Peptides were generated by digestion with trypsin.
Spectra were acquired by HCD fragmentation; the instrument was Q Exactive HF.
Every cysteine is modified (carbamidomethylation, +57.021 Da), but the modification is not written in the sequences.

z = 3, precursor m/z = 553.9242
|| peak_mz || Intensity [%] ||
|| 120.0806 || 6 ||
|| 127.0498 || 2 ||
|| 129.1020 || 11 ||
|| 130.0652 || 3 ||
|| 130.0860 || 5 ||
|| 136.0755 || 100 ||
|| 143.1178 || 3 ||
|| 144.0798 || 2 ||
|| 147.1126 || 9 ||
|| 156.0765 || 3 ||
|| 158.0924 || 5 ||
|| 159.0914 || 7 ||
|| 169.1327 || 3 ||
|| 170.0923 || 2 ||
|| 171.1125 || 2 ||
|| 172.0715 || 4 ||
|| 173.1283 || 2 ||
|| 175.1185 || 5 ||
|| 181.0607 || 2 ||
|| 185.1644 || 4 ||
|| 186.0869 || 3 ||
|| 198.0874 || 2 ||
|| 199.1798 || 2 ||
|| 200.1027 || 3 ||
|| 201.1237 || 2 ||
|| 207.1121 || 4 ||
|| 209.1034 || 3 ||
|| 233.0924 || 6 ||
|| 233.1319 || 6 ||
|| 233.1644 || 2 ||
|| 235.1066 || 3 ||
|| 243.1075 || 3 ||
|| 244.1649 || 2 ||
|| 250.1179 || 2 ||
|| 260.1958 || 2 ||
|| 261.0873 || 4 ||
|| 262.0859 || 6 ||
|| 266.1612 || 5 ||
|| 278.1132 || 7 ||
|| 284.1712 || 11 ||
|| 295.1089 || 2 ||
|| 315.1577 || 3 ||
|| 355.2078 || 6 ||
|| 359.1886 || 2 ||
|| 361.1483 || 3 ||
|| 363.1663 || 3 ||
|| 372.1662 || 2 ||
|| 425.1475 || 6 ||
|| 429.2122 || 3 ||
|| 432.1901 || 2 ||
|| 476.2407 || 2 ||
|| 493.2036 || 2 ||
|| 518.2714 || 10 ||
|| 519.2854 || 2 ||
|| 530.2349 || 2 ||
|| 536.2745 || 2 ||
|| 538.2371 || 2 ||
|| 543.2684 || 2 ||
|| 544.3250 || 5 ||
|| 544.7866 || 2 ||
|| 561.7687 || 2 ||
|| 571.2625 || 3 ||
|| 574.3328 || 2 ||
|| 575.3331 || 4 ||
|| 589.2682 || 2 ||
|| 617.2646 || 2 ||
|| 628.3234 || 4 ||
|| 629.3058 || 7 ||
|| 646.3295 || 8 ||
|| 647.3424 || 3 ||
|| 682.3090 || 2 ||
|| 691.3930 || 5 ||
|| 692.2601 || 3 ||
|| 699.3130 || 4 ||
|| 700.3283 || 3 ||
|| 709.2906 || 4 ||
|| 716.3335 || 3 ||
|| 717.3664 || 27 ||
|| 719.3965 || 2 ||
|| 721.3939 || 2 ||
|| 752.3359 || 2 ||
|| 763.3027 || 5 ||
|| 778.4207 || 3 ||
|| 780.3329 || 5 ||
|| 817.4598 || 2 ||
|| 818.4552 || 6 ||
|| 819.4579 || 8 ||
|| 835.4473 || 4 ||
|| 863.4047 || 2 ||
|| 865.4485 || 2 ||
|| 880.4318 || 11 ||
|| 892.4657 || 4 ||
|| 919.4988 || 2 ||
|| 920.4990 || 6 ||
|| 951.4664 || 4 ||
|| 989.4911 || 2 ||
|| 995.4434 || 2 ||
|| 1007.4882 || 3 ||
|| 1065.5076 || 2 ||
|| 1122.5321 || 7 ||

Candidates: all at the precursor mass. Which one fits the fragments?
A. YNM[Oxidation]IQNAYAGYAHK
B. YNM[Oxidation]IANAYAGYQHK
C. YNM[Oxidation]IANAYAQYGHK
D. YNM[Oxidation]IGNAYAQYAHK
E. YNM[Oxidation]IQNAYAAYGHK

YNM[Oxidation]IGNAYAQYAHK (D). The b and y ions that match come to 12 for A, 7 for B, 7 for C, 18 for D and 10 for E.

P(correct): 99%
Matched peaks: 129.1020 [y1-18], 130.0860 [y1-17], 136.0755 [immonium Y], 143.1178 [int. IG-28], 147.1126 [y1], 158.0924 [int. NA-28], 171.1125 [int. IG], 172.0715 [int. GN], 186.0869 [int. NA], 200.1027 [int. AQ], 207.1121 [int. AY-28], 209.1034 [int. AH], 235.1066 [int. AY], 243.1075 [int. GNA], 250.1179 [a2], 261.0873 [b2-17], 262.0859 [int. NM[Oxidation]], 266.1612 [y2-18], 278.1132 [b2], 284.1712 [y2], 315.1577 [y5-17^2], 355.2078 [y3], 359.1886 [y6^2], 361.1483 [b3-64], 363.1663 [int. YAQ], 372.1662 [int. YAH], 425.1475 [b3], 432.1901 [int. NM[Oxidation]IG], 476.2407 [y8^2], 518.2714 [y4], 538.2371 [b4], 561.7687 [y10^2], 629.3058 [y5-17], 646.3295 [y5], 709.2906 [b6], 716.3335 [b7-64], 717.3664 [y6], 752.3359 [a7], 763.3027 [b7-17], 780.3329 [b7], 863.4047 [y7-17], 880.4318 [y7], 951.4664 [y8], 1065.5076 [y9], 1122.5321 [y10]